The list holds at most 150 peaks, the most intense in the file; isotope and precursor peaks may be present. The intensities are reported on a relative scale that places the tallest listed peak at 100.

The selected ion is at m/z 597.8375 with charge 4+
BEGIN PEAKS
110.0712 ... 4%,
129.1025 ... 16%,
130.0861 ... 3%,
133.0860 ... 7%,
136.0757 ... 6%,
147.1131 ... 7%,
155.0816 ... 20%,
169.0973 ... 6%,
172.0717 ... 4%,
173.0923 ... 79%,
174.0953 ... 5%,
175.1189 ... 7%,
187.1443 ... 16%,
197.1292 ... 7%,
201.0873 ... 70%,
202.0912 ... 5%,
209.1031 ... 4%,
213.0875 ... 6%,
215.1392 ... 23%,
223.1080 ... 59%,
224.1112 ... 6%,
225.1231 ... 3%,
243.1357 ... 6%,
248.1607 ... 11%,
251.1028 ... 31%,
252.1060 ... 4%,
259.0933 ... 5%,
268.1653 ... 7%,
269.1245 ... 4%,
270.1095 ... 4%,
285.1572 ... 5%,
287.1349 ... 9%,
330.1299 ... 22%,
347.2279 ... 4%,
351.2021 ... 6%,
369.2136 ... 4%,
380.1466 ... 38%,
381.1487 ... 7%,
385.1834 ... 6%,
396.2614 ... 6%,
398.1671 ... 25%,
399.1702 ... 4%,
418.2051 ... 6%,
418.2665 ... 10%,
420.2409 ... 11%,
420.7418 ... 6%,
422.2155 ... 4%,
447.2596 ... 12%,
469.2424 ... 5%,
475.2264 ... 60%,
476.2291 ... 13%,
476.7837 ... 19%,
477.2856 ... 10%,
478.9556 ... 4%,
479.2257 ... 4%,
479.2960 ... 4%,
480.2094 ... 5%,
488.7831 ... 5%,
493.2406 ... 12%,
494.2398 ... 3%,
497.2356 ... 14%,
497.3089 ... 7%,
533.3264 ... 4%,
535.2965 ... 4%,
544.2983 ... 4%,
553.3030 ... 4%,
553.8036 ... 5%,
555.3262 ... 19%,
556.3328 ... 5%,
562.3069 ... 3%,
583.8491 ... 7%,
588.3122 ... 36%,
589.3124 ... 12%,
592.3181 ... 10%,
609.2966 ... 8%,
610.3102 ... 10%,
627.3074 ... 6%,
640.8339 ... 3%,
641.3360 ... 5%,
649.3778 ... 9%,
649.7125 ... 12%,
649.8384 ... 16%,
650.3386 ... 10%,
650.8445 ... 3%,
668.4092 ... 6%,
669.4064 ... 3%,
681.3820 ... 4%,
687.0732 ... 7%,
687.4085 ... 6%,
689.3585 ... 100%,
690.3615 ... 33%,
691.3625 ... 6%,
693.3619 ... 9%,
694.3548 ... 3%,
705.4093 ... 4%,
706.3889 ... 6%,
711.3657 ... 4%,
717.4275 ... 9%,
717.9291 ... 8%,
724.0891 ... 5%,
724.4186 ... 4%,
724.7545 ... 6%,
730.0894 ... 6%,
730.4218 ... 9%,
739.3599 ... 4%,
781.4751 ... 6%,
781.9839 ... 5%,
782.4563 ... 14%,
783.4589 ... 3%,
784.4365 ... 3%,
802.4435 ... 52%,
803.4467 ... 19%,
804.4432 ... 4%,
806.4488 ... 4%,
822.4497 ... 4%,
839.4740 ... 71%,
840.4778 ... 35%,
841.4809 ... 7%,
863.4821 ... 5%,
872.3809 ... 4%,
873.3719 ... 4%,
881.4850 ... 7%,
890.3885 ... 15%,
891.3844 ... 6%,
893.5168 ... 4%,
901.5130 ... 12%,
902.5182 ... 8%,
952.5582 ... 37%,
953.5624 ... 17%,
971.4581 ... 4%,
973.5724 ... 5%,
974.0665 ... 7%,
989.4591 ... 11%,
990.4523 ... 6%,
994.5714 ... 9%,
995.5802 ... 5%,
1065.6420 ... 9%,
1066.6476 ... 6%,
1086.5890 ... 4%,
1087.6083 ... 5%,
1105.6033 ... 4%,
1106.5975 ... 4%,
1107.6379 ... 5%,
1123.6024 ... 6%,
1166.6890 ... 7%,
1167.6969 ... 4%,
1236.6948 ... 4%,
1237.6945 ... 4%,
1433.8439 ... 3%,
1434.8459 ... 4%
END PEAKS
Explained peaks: y1 147.1131, y2 248.1607, y3 347.2279, y4 418.2665, y5 555.3262, y6 668.4092, y7 782.4563, y8 839.4740, y8(2+) 420.2409, y9 952.5582, y9(2+) 476.7837, y10 1065.6420, y10(2+) 533.3264, y11 1166.6890, y11(2+) 583.8491, y14 1433.8439, y14(2+) 717.4275, y15(2+) 781.4751, y19(2+) 973.5724, y19(3+) 649.3778, y20(3+) 687.0732, y21(3+) 730.0894, b2 201.0873, b3 330.1299, y1-H2O 129.1025, y1-NH3 130.0861, y8-NH3 822.4497, b9-H2O(2+) 469.2424, a2 173.0923, int. PAV 268.1653, int. LGN 285.1572, int. PAVT 369.2136, int. GNNV 385.1834, int. VKPA 396.2614, int. GNIH 422.2155, imm(H) 110.0712, a2 isotope 174.0953, b2 isotope 202.0912, y8(2+) isotope 420.7418, y9(2+) isotope 477.2856, y5 isotope 556.3328, y19(3+) isotope 649.7125, y6 isotope 669.4064, y20(3+) isotope 687.4085, y14(2+) isotope 717.9291, y21(3+) isotope 730.4218, y15(2+) isotope 781.9839, y7 isotope 783.4589, y8 isotope 840.4778, y8 2nd isotope 841.4809, y9 isotope 953.5624, y19(2+) isotope 974.0665, y10 isotope 1066.6476, y11 isotope 1167.6969, y14 isotope 1434.8459
Proposed peptide: AEELGNNVKPAVTLLGNIHAVTK
ID confidence: 0.99

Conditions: This sample is of Homo sapiens origin. For these spectra the fragmentation method was HCD.